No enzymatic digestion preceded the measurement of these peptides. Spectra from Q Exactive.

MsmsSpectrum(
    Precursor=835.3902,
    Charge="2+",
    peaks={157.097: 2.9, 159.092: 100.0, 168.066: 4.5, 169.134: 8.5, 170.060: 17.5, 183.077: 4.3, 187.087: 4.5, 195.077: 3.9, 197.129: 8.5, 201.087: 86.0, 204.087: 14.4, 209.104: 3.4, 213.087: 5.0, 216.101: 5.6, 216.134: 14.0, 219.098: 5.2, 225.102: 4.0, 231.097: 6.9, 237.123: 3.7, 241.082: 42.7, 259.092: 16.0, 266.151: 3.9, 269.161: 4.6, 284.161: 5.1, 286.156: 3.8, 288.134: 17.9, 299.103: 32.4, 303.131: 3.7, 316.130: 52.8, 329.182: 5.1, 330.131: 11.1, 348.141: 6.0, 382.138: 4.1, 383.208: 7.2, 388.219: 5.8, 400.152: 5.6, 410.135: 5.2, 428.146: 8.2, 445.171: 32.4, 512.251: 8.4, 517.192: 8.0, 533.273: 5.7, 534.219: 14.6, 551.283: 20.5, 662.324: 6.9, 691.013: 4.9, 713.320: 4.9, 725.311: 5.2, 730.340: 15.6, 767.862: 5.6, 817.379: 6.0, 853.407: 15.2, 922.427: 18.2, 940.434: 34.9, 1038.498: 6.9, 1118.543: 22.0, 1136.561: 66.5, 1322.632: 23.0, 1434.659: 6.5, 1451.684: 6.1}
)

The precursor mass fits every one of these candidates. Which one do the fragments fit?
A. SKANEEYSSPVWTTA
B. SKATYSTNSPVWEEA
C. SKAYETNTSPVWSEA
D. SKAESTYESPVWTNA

B - SKATYSTNSPVWEEA. How many b and y ions does each candidate match? 1 for A, 13 for B, 3 for C and 1 for D.

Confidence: confident
Fragment assignments: 159.092 immonium W; 169.134 int. PV-CO; 197.129 int. PV; 201.087 y2-H2O; 216.134 b2; 219.098 y2; 231.097 int. EE-CO; 241.082 int. EE-H2O; 259.092 int. EE; 266.151 int. SPV-H2O; 269.161 b3-H2O; 284.161 int. SPV; 286.156 int. VW; 288.134 int. WE-CO; 303.131 int. STN; 316.130 int. WE; 330.131 y3-H2O; 348.141 y3; 383.208 int. PVW; 388.219 b4; 445.171 int. WEE; 512.251 int. PVWE; 533.273 b5-H2O; 534.219 y4; 551.283 b5; 730.340 y6; 817.379 y7; 853.407 b8; 922.427 b9-H2O; 940.434 b9; 1118.543 b11-H2O; 1136.561 b11; 1322.632 b12; 1434.659 b13-NH3; 1451.684 b13